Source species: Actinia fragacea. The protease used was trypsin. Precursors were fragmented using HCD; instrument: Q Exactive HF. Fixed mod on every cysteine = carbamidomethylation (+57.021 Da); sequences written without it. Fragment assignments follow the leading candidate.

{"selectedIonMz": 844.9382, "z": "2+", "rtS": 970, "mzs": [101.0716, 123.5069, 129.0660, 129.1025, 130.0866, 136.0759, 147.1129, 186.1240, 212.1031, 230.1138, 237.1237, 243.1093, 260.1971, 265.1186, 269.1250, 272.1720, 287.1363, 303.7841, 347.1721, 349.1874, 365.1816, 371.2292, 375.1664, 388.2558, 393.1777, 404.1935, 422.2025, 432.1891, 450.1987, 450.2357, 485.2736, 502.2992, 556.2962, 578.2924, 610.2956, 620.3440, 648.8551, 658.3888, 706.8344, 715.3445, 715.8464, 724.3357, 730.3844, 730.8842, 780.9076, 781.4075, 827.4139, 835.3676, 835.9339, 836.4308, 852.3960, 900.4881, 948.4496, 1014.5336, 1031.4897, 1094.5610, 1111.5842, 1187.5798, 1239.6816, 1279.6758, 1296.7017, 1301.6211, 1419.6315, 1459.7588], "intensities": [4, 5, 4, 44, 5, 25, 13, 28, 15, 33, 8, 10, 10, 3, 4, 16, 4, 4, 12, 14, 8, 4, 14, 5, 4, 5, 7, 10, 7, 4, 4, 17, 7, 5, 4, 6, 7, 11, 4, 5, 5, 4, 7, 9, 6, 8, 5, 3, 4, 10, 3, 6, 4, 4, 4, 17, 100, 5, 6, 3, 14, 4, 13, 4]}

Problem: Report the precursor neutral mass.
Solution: 1687.862 Da, obtained as 2 × (m/z − 1.00728).

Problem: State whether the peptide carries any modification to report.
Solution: None.

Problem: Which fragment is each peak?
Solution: y(1) +K at 147.1129, y(2) +L at 260.1971, y(3) +Q at 388.2558, y(4) +N at 502.2992, y(6) +GV at 658.3888, y(8) +NQ at 900.4881, y(9) +N at 1014.5336, y(10) +P at 1111.5842, y(10)^2 at 556.2962, y(11) +K at 1239.6816, y(11)^2 at 620.3440, y(12) +G at 1296.7017, y(12)^2 at 648.8551, y(13) +Y at 1459.7588, y(13)^2 at 730.3844, y(14)^2 +T at 780.9076, b(2) +GA at 129.0660, b(3) +T at 230.1138, b(4) +Y at 393.1777, b(5) +G at 450.1987, b(6) +K at 578.2924, b(10) at 1031.4897, b(12) +GV at 1187.5798, b(13) +N at 1301.6211, b(14)^2 +Q at 715.3445, y(1)-H2O at 129.1025, y(1)-NH3 at 130.0866, y(3)-NH3 at 371.2292, y(4)-NH3 at 485.2736, y(10)-NH3 at 1094.5610, y(12)-NH3 at 1279.6758, b(3)-H2O at 212.1031, b(4)-H2O at 375.1664, b(5)-H2O at 432.1891, b(14)-NH3^2 at 706.8344, a(2) at 101.0716, a(4) at 365.1816, a(5) at 422.2025, precursor-H2O^2 at 835.9339, precursor-NH3^2 at 836.4308, internal-GK at 186.1240, internal-TY-CO at 237.1237, internal-NQ at 243.1093, internal-TY at 265.1186, internal-YGK at 349.1874, internal-TYGK at 450.2357, internal-PNNQGV at 610.2956, Y immonium at 136.0759, b(14)^2 M+1 at 715.8464, y(13)^2 M+1 at 730.8842, y(14)^2 M+1 at 781.4075

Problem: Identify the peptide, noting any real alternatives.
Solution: GATYGKPNNQGVNQLK
Estimated confidence: secure, 99%
Lower-ranked matches: nothing close

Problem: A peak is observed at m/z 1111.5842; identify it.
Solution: The signal at m/z 1111.5842 is annotated y(10): the last 10 residues (PNNQGVNQLK), charge 1+.

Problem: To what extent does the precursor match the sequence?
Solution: Theoretical m/z = 844.9394, thus error = -1.4 ppm.

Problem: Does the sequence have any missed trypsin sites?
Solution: No site was missed.

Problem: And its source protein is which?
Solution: Ribosomal protein L15 (LOC116306391, A0A6P8J417, Actinia tenebrosa), residues 110 to 125.